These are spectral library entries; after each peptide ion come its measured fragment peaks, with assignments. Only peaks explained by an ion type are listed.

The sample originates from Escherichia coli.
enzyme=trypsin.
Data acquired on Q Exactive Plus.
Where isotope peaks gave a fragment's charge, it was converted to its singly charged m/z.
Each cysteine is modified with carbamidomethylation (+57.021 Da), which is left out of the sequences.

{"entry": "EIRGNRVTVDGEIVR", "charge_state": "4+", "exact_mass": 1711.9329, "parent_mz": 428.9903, "ions": [[102.0553, 2012, "a1"], [175.1189, 3542, "y1"], [187.0719, 515, "internal GE"], [194.1392, 848, "y3^2"], [257.1602, 712, "y2-NH3"], [274.1872, 8974, "y2"], [327.2138, 1249, "internal IRG"], [387.2713, 7738, "y3"], [498.3021, 655, "y4-H2O"], [516.3110, 541, "y4"], [573.3362, 1029, "y5"], [898.5205, 858, "a8"], [908.5073, 3449, "b8-H2O"], [926.5158, 2622, "b8"], [997.5906, 1517, "a9"], [1007.5741, 1752, "b9-H2O"], [1025.5802, 1101, "b9"], [1122.5988, 2754, "b10-H2O"], [1140.6117, 7778, "b10"], [1179.6244, 3579, "b11-H2O"], [1197.6335, 9999, "b11"], [1298.6844, 2462, "a12"], [1308.6680, 5244, "b12-H2O"], [1326.6741, 7343, "b12"]]}
Posterior probability: 99%